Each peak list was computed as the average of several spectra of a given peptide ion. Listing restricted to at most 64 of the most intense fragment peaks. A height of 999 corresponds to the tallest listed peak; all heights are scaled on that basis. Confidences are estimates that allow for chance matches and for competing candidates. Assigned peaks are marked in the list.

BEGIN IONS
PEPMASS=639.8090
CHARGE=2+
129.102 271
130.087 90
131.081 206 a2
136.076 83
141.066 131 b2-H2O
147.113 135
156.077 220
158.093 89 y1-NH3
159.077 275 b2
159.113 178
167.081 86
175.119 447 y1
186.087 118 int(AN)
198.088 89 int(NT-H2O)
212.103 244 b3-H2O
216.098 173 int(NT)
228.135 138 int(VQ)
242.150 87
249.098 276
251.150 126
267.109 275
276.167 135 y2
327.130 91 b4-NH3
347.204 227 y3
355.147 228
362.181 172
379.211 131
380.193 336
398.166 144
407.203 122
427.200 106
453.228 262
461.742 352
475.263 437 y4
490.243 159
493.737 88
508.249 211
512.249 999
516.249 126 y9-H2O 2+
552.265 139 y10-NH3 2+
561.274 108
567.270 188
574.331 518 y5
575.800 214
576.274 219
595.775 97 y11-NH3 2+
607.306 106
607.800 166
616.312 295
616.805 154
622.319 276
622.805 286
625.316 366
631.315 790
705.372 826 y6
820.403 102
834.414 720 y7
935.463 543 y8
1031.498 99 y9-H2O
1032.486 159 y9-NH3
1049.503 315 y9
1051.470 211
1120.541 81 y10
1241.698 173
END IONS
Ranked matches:
1. ASANTEMVQATR (prob. 0.99)
Mods: none; Calculated monoisotopic mass: 1277.6034 Da; Source protein: Sensor histidine kinase GlrK (glrK, P52101); Species: Escherichia coli; Stretches of unproven order: A1-S2

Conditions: Organism: Escherichia coli. For these spectra the fragmentation method was HCD.